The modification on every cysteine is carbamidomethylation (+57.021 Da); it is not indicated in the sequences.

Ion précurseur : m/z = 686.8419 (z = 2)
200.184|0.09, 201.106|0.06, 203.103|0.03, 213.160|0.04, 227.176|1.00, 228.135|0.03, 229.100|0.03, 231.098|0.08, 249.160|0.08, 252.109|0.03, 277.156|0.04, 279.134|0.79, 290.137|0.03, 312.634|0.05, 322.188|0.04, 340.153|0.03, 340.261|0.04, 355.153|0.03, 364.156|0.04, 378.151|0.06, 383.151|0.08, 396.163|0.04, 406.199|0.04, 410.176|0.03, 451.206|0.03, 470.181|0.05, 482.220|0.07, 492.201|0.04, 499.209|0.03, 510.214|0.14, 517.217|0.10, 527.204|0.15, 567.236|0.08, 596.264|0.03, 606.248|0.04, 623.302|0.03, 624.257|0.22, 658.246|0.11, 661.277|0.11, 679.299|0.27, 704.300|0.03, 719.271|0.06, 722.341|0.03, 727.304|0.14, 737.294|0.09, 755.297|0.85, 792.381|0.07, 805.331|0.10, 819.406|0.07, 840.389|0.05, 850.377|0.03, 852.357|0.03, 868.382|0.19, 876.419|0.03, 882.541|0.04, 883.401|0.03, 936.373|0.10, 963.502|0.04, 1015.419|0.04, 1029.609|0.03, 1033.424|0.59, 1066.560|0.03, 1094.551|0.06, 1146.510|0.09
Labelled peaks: {"279.13": "y(2) +PY", "410.18": "y(3) +M", "661.28": "y(6) +HGG", "805.33": "y(8) +GS", "936.37": "y(9) +M", "1033.42": "y(10) +P", "517.22": "y(10)(2+)", "1146.51": "y(11) +L", "227.18": "b(2) +LL", "340.26": "b(3) +L", "963.50": "b(10)", "1094.55": "b(11) +M", "1015.42": "y(10)-H2O", "1066.56": "a(11)", "201.11": "PM-CO internal", "229.10": "PM internal", "252.11": "HGG internal", "383.15": "HGGM internal", "510.21": "PMGSH internal", "567.24": "PMGSHG internal"}
Possible identities: {"LLLPMGSHGGMPY": "almost certain, 99%"}
Monoisotopic mass: 1371.6679 Da | Error: +1.0 ppm | Bond coverage: 7 of 12 | Neutral mass: 1371.669 Da | Specificity: one end was not made by the enzyme | Stretches of unproven order: G6-S7, H8-G10, P12-Y13

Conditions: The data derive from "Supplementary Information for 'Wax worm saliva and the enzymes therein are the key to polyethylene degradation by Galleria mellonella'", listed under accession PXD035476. This sample is of Galleria mellonella origin. Experimental condition: material: saliva; time: larva; medium: beeswax. Protease: trypsin. Recorded on Q Exactive HF.